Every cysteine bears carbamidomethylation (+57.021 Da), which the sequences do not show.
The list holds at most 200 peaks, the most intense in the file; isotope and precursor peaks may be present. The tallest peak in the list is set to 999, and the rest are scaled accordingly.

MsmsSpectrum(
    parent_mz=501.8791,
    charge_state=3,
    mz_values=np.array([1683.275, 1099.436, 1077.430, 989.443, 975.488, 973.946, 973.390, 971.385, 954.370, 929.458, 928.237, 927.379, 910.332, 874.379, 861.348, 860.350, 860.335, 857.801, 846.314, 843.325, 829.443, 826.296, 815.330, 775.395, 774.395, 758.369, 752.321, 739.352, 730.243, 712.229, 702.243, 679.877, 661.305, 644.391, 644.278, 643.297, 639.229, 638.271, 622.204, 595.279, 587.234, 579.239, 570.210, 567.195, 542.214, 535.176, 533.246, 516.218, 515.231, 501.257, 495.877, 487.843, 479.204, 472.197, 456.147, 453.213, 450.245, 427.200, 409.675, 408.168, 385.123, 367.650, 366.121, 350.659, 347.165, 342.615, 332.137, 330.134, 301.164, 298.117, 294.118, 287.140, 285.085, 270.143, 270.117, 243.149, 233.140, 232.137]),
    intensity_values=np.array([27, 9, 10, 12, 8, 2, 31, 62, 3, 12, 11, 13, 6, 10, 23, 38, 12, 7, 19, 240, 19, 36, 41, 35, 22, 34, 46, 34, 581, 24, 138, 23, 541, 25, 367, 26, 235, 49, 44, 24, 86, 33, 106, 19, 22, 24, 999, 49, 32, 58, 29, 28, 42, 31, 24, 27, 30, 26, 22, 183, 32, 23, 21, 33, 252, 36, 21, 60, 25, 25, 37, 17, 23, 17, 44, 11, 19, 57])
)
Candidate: NAHSCCLQWN[+0.9840]GR
ID confidence: very strong, 98%
Other possibilities: n/a
Calculated mass: 1502.6143 Da; Bond coverage: 6 of 11; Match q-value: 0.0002; Source protein: E3 ubiquitin-protein ligase TRIM47 (TRIM47, Q96LD4); Position in protein: 516-527; Neutral mass: 1502.615 Da; Residues the ladder does not order: N1-C5, G11-R12
Labelled peaks:
232.137  y2
347.165  y3
533.246  y4
661.305  y5
774.395  y6
570.210  b5
730.243  b6
843.325  b7
971.385  b8
579.239  b9(2+)
516.218  y4-NH3
644.278  y5-NH3
1077.430  y8-NH3
712.229  b6-H2O
826.296  b7-NH3
954.370  b8-NH3
542.214  a5
702.243  a6
815.330  a7
495.877  prec-H2O(3+)
752.321  prec(2+)
233.140  y2 13C

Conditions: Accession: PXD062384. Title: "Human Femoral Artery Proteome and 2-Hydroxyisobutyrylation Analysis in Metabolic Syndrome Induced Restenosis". The sample was obtained from Homo sapiens. Digestion: trypsin. Instrument of acquisition: timsTOF Pro. Multiply charged fragments may be listed at their singly charged m/z, since the data were charge-deconvoluted.